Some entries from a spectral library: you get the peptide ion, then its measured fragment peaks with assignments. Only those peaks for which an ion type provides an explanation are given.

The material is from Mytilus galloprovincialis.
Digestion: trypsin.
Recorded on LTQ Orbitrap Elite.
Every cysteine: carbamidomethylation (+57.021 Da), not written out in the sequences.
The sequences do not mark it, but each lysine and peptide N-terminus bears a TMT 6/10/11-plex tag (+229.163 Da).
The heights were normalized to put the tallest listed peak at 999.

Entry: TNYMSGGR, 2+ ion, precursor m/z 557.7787
230.170;999 (whole tag)
175.119;418 (y1)
1114.548;376 (precursor)
608.323;366 (b3)
158.092;280 (y1-NH3)
136.076;250 (immonium Y)
580.329;219 (a3)
272.135;140 (y3-NH3)
215.113;121 (y2-NH3)
739.366;117 (b4)
104.053;114 (immonium M)
784.338;109 (y7)
376.195;108 (y4)
331.219;106 (b1)
507.234;83 (y5)
303.224;78 (a1)
670.297;77 (y6)
359.167;72 (y4-NH3)
112.087;71 (immonium R-NH3)
417.265;65 (a2)
711.370;52 (a4)
P(correct): 99%

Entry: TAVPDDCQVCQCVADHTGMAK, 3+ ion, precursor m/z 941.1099
501.324;999 (b3)
402.255;504 (b2)
828.430;345 (b6)
736.422;321 (y5)
635.375;315 (y4)
230.170;300 (whole tag)
1116.518;189 (b8)
873.482;185 (y6)
447.313;178 (y2)
473.329;170 (a3)
110.071;168 (immonium H)
331.218;166 (b1)
328.114;160 (internal PDD)
289.097;160 (internal CQ)
713.404;149 (b5)
133.043;146 (immonium C(cam))
376.276;137 (y1)
616.203;127 (internal PDDCQ)
1059.542;121 (y8)
374.260;109 (a2)
1215.584;87 (b9)
488.144;69 (internal PDDC)
578.353;69 (y3)
715.271;59 (internal PDDCQV)
303.223;54 (a1)
101.070;54 (immonium Q)
260.106;53 (internal VC)
1088.523;52 (a8)
449.127;48 (internal CQC)
253.093;48 (internal DH)
855.469;46 (y6-H2O)
213.087;39 (internal PD)
388.164;33 (internal CQV)
1318.643;30 (y10)
232.111;30 (internal VC-CO)
239.114;29 (internal HT)
276.064;28 (internal DC)
225.098;27 (internal DH-CO)
1158.611;25 (y9)
P(correct): 99%

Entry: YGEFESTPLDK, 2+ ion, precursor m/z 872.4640
230.170;999 (whole tag)
701.439;348 (y4)
376.275;331 (y1)
579.297;262 (b3)
855.407;225 (b5)
942.440;164 (b6)
551.302;159 (a3)
365.238;137 (a1)
726.365;120 (b4)
827.410;108 (a5)
1015.487;104 (a7)
491.302;90 (y2)
393.233;86 (b1)
914.441;84 (a6)
1043.479;77 (b7)
450.254;60 (b2)
698.373;56 (a4)
120.081;52 (immonium F)
326.171;50 (internal PLD)
889.511;46 (y6)
802.483;46 (y5)
136.075;38 (immonium Y)
924.420;35 (b6-H2O)
604.386;29 (y3)
P(correct): 99%

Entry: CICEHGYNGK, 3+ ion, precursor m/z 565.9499
110.071;999 (immonium H)
792.359;618 (b4)
230.171;530 (whole tag)
663.316;450 (b3)
390.201;403 (b1)
764.363;390 (a4)
767.426;360 (y5)
503.285;352 (b2)
547.340;324 (y3)
433.297;219 (y2)
635.321;157 (a3)
901.425;143 (a5)
929.417;142 (b5)
710.404;137 (y4)
475.290;120 (a2)
133.043;113 (immonium C(cam))
376.276;93 (y1)
136.076;92 (immonium Y)
362.206;85 (a1)
195.088;76 (internal HG)
102.055;60 (immonium E)
530.315;49 (y3-NH3)
167.093;35 (internal HG-CO)
267.109;34 (internal EH)
750.397;29 (y5-NH3)
239.114;27 (internal EH-CO)
249.099;25 (internal EH-H2O)
P(correct): 99%